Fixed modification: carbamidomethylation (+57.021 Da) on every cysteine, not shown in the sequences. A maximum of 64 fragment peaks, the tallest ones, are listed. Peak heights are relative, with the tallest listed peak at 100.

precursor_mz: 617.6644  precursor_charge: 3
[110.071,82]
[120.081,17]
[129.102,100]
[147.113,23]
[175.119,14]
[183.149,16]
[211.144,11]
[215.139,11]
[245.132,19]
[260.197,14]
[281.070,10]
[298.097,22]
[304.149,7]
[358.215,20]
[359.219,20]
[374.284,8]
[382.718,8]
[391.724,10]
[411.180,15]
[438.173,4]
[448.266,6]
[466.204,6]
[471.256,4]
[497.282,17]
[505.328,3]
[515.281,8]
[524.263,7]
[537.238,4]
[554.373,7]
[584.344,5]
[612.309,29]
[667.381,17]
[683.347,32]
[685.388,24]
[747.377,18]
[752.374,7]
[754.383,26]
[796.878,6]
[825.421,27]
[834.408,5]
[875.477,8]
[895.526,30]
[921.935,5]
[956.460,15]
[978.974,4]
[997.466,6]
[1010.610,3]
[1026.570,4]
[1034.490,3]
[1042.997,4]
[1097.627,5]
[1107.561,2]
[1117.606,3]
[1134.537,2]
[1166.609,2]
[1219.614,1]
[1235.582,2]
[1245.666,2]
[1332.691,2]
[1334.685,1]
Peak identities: 147.11 (y1); 497.28 (y5); 612.31 (y6); 683.35 (y7); 754.38 (y8); 825.42 (y9); 956.46 (y10); 1166.61 (y12); 471.26 (b5); 584.34 (b6); 685.39 (b7); 391.72 (b8^2); 895.53 (b9); 448.27 (b9^2); 1026.57 (b10); 129.10 (y1-H2O); 667.38 (b7-H2O); 382.72 (b8-H2O^2); 183.15 (int PL-CO); 211.14 (int PL); 215.14 (int IT); 245.13 (int LM); 110.07 (imm. H)
Putative IDs: {"GIKGDITPLMAAAN[+0.9840]GGHVK": 0.99}
PTMs: deamidation on N14
Elemental formula: C80H135N23O25S
Calculated monoisotopic mass: 1849.9720 Da
Error: -0.3 ppm
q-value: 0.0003
Protein: Ankyrin repeat domain-containing protein 17 (ANKRD17, O75179)
Protein's organism: Homo sapiens

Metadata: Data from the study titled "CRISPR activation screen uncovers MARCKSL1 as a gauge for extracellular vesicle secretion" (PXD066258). In terms of species, the sample is from Homo sapiens. Cleavage enzyme: trypsin. The method of fragmentation was HCD.